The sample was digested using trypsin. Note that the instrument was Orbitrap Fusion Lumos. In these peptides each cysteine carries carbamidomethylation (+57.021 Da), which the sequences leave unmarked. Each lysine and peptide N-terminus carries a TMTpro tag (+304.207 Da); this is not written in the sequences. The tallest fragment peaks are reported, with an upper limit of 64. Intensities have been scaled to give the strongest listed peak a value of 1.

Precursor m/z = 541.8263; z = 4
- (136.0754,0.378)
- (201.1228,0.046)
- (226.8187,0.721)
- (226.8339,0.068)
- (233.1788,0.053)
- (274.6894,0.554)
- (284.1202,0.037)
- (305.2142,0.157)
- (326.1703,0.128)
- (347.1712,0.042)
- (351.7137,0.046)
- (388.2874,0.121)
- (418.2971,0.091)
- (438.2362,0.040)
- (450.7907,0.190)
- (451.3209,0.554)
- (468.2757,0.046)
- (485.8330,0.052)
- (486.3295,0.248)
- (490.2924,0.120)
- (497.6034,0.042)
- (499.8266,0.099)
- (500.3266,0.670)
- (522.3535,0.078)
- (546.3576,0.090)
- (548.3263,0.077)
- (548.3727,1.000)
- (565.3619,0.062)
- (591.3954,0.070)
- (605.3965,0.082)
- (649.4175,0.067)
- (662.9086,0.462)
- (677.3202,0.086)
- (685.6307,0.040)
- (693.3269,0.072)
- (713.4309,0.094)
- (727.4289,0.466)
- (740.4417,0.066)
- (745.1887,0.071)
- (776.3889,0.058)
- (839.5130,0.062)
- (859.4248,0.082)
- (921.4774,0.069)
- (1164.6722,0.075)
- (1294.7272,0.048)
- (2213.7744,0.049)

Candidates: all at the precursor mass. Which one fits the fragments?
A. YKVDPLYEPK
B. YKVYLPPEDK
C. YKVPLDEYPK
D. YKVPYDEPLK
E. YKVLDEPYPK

It's C: YKVPLDEYPK. For the b and y ions, the match counts are 7 for A, 4 for B, 9 for C, 4 for D and 7 for E.

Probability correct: 0.99
Peak assignments: 136.0754 imm Y, 274.6894 y2²⁺, 305.2142 whole tag, 326.1703 PLD internal, 450.7907 b2²⁺, 451.3209 y1, 468.2757 b1, 500.3266 b3²⁺, 548.3727 y2, 605.3965 b5²⁺, 662.9086 b6²⁺, 727.4289 b7²⁺